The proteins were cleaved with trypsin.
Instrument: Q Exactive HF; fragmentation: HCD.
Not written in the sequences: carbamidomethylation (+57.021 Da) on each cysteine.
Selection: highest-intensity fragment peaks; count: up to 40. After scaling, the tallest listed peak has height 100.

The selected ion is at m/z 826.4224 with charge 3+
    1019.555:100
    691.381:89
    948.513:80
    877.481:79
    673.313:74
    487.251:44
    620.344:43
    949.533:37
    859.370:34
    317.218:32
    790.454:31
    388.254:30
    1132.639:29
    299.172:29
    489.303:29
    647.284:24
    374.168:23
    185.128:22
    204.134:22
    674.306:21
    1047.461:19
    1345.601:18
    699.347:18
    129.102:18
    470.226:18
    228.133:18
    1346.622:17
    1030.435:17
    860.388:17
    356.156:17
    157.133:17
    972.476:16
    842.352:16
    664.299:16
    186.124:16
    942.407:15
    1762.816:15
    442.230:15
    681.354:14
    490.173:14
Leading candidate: ATSNICSNQALNALAASVAMTALGK (0.99)
Mods: only the fixed ones; Elemental formula: C102H177N31O36S2; Calculated mass: 2476.2414 Da; Mass error: +1.6 ppm; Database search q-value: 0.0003
Explained peaks:
204.134	y2
317.218	y3
388.254	y4
489.303	y5
620.344	y6
691.381	y7
790.454	y8
877.481	y9
948.513	y10
1019.555	y11
1132.639	y12
374.168	b4
487.251	b5
647.284	b6
1047.461	b10
129.102	y1-H2O
186.124	y2-H2O
356.156	b4-H2O
470.226	b5-NH3
1030.435	b10-NH3
157.133	int. AL-CO
185.128	int. AL
228.133	int. NI
299.172	int. ALN
490.173	int. CSNQ